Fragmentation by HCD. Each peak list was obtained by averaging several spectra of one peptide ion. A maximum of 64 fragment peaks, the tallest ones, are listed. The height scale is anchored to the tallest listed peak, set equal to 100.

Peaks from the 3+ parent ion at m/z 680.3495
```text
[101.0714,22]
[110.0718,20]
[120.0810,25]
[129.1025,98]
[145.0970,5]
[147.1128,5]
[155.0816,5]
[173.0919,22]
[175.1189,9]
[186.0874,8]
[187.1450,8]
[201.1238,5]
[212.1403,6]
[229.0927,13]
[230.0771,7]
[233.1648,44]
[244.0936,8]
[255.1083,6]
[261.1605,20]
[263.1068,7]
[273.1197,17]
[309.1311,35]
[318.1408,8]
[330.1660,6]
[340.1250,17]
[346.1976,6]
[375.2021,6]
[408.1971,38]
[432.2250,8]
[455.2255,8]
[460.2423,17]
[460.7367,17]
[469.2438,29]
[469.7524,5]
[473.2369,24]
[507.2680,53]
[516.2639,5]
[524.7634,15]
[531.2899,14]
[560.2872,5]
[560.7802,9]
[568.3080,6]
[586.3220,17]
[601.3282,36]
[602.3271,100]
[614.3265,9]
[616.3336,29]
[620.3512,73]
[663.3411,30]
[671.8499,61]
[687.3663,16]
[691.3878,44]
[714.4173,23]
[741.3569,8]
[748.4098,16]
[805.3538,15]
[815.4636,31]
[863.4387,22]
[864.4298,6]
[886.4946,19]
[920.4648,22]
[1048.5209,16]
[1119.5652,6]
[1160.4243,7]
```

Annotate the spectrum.
Imm-Q (101.0714); Imm-H (110.0718); internal AT-CO (145.0970); internal AT-H2O (155.0816); internal AT (173.0919); internal GQ (186.0874); internal TV (201.1238); internal GDG (230.0771); internal AGD (244.0936); internal GNT-H2O (255.1083); internal GNT (273.1197); b(3) (309.1311); b(7) 2+ (346.1976); b(4) (408.1971); b(9) 2+ (432.2250); b(10) 2+ (460.7367); b(5) (507.2680); b(11) 2+ (524.7634); b(12) 2+ (560.2872); b(6) (620.3512); b(7) (691.3878); b(8) (748.4098); b(9) (863.4387); b(9) isotope (864.4298); b(10) (920.4648); b(11) (1048.5209); b(12) (1119.5652)

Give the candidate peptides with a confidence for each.
NGHVVIAGDGQATLGNTVMKG [0.99]

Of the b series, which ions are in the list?
b3, b4, b5, b6, b7, b8, b9, b10, b11 and b12.

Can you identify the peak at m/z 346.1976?
m/z 346.1976 represents b(7) 2+, namely the first 7 residues (NGHVVIA), charge 2+.

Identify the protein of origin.
ATP-dependent protease subunit HslV (hslV, P0A7B8), residues 10 to 30.